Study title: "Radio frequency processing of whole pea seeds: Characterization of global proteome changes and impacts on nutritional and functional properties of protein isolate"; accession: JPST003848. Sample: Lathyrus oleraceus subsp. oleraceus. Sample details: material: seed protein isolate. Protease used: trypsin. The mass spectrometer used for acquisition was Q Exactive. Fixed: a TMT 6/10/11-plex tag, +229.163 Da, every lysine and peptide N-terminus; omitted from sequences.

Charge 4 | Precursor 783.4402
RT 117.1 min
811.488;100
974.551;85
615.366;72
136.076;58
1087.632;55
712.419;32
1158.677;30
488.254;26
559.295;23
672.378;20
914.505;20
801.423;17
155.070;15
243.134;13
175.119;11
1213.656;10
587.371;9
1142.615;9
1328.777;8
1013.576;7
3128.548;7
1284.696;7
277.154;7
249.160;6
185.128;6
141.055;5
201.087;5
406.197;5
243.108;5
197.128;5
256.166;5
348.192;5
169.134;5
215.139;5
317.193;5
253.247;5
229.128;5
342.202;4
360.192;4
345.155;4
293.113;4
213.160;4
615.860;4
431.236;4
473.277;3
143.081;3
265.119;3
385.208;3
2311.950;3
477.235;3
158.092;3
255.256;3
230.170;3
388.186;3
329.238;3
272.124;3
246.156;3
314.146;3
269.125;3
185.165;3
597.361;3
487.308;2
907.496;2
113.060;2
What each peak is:
  175.119 y1
  246.156 y2
  317.193 y3
  431.236 y4
  488.254 y5
  559.295 y6
  672.378 y7
  801.423 y8
  914.505 y9
  1013.576 y10
  1142.615 y11
  1213.656 y12
  1284.696 y13
  329.238 b1
  487.308 b3
  615.366 b5
  712.419 b6
  811.488 b7
  974.551 b8
  1087.632 b9
  1158.677 b10
  1328.777 b12
  158.092 y1-NH3
  229.128 y2-NH3
  597.361 b5-H2O
  587.371 a5
  143.081 int. AA
  169.134 int. PV-CO
  185.128 int. LA
  185.165 int. VL-CO
  197.128 int. PV
  201.087 int. AE
  213.160 int. VL
  215.139 int. LE-CO
  243.108 int. AGN
  243.134 int. LE
  249.160 int. YL-CO
  256.166 int. LAA
  265.119 int. EY-CO
  272.124 int. AAE
  277.154 int. YL
  293.113 int. EY
  314.146 int. AGNA
  342.202 int. VLE
  348.192 int. YLA
  360.192 int. PVY
  385.208 int. LAAE
  388.186 int. LEY-H2O
  406.197 int. LEY
  473.277 int. PVYL
  477.235 int. EYLA
  136.076 immonium Y
  230.170 whole tag
Rank 1: VGTGAPVYLAAVLEYLAAEVLELAGNAAR
Match probability: 99%
Could also be: -
Calculated mass: 3129.7277 Da; Cleavages seen: 22 of 28